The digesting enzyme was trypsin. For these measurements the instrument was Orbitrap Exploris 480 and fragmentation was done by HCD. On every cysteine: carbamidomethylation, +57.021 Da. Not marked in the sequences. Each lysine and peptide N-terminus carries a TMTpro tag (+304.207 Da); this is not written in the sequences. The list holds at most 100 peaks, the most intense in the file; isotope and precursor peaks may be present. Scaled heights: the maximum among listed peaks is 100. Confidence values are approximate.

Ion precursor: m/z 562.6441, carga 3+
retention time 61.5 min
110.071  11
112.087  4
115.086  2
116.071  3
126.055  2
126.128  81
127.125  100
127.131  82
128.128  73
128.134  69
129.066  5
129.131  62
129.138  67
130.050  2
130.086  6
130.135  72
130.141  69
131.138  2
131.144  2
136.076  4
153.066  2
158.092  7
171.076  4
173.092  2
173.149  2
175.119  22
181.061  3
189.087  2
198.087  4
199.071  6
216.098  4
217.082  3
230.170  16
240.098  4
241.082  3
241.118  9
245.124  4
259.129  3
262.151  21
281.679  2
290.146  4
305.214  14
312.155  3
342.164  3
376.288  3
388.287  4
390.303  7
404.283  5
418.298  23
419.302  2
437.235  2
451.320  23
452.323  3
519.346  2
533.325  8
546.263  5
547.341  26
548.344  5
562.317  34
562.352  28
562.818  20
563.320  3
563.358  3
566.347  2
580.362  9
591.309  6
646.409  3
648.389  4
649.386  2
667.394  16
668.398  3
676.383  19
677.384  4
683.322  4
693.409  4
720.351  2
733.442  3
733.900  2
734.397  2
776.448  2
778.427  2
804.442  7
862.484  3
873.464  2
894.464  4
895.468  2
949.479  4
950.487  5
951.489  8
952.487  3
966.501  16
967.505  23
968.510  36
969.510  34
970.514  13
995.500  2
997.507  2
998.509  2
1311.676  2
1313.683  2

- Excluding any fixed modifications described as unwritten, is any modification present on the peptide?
  No modifications to list.

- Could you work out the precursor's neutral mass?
  The expression (m/z − 1.00728) × 3 evaluates to 1684.910 Da.

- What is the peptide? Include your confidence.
  1. IEEQSQSEK (99%)

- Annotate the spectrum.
  y1 at 451.320, y2 at 580.362, y3 at 667.394, b1 at 418.298, b2 at 547.341, b3 at 676.383, b4 at 804.442, y2-18 at 562.352, y2-18^2 at 281.679, y3-18 at 649.386, y4-17 at 778.427, b5-18 at 873.464, a1 at 390.303, a2 at 519.346, a3 at 648.389, a4 at 776.448, whole tag at 305.214, reporter at 126.128, reporter at 127.125, reporter at 127.131, reporter at 128.128, reporter at 128.134, reporter at 129.131, reporter at 129.138, reporter at 130.135, reporter at 130.141, reporter at 131.138, reporter at 131.144, b1 iso1 at 419.302, y1 iso1 at 452.323, b2 iso1 at 548.344, y2-18 iso1 at 563.358, y3 iso1 at 668.398, b3 iso1 at 677.384
Looks chimeric with: VELSESR, charge 2, m/z 562.32; its peaks: y1 at 175.119, y2 at 262.151, b2 at 533.325, y5 at 591.309, b3 at 646.409, y6 at 720.351, b4 at 733.442, b5 at 862.484